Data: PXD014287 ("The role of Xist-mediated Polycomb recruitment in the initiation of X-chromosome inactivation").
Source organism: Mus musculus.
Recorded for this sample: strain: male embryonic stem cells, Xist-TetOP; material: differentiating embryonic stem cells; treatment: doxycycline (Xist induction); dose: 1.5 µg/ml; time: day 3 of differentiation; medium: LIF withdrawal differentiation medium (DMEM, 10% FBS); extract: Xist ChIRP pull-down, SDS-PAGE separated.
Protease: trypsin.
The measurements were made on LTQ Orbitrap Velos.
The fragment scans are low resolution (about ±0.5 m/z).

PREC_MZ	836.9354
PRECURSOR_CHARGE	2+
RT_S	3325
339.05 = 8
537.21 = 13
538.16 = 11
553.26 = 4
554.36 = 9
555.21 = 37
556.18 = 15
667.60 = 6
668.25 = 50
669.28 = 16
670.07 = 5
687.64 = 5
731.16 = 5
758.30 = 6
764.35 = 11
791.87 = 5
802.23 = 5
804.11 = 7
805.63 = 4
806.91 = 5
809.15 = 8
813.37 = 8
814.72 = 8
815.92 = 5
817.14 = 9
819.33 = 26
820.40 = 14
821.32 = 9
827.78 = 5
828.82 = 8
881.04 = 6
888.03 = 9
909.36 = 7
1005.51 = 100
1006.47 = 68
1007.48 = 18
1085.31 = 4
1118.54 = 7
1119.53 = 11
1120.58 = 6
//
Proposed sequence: (-17.03)-QVQSEIPGSPIFLM(+15.99)K
Conf.: 90%
Other contenders: none
Precursor error: +1.2 ppm | Share of listed intensity explained: 52% | Cleavages seen: 5 of 14 | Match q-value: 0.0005 | Protein match: Acetyl-CoA carboxylase 2 (Acacb, E9Q4Z2) | Position in protein: 469-483 | Precursor neutral mass: 1671.856 Da
Fragment matches: b3 339.05 | b5-18 or y4-17 537.21 | y4 554.36 | b5 555.21 | b5 13C 556.18 | b6 668.25 | b6 13C 669.28 | y6 764.35 | prec-18(2+) 827.78 | b9 909.36 | y9 1005.51 | y10 1118.54 | b11 1119.53 | b11 13C 1120.58